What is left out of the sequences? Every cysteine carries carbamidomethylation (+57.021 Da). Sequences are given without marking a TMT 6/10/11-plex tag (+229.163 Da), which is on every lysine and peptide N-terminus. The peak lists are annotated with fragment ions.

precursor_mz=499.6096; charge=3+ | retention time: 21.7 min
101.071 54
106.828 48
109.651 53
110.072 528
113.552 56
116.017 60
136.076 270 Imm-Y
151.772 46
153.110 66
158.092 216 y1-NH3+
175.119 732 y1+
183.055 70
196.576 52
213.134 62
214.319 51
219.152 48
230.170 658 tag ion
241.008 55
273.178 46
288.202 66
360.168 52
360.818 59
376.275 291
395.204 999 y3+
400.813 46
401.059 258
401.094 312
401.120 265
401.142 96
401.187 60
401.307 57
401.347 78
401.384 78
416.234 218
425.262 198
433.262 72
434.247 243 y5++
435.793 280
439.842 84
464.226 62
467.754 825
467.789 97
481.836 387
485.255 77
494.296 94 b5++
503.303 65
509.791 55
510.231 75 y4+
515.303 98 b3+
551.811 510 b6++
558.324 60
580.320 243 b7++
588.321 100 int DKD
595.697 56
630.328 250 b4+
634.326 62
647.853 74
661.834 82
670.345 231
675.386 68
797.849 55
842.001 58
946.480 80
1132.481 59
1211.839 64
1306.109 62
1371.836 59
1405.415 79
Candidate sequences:
#1 GVEDKDGYR - very likely
Error: +2.2 ppm
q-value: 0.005
Neutral mass: 1495.807 Da

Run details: The sample originates from Rattus norvegicus. Peptides were generated by digestion with trypsin. Acquisition: HCD on Q Exactive.